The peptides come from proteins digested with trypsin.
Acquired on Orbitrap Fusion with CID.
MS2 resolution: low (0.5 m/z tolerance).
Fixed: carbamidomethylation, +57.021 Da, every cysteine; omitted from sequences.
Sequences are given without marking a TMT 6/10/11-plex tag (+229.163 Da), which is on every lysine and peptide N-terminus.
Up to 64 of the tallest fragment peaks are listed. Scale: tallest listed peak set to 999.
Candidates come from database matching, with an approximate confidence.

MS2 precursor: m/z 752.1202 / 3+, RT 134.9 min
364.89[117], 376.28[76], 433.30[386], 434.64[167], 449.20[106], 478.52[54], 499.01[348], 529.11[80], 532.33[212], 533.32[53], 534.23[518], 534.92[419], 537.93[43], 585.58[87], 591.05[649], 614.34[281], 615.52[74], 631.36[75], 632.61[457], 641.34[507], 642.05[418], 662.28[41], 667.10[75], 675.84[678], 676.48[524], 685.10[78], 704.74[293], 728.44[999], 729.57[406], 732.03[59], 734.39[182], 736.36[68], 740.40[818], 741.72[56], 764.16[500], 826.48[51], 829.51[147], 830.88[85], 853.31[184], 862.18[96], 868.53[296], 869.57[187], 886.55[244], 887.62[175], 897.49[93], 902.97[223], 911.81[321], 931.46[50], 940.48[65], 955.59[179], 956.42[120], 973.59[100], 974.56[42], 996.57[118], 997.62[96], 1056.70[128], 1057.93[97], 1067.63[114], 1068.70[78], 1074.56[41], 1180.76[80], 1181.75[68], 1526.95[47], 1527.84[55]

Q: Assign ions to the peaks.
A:
364.89	y5 2+
376.28	y1
433.30	y2
449.20	b7 2+
499.01	b8 2+
532.33	y3
533.32	y3 iso1
534.23	b9 2+
537.93	y9 2+
591.05	b10 2+
614.34	b4
615.52	b4 iso1
631.36	y4
632.61	b11-H2O 2+
641.34	b11 2+
675.84	b12-H2O 2+
685.10	b12 2+
728.44	y5
729.57	y5 iso1
764.16	b14 2+
826.48	b6
829.51	y6
862.18	b16 2+
868.53	y7-H2O or y16-H2O 2+
886.55	y7
887.62	y7 iso1
897.49	b7
902.97	b17-H2O 2+ or b17-NH3 2+
911.81	b17 2+
940.48	b18 2+
955.59	y8-H2O
956.42	y8-H2O iso1
973.59	y8
974.56	y8 iso1
996.57	b8
1067.63	b9
1068.70	b9 iso1
1074.56	y9
1180.76	b10
1181.75	b10 iso1
1526.95	b14
1527.84	b14 iso1

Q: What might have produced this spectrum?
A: SLAIPDAVALTSGTPVVGK
Assignment confidence: 99%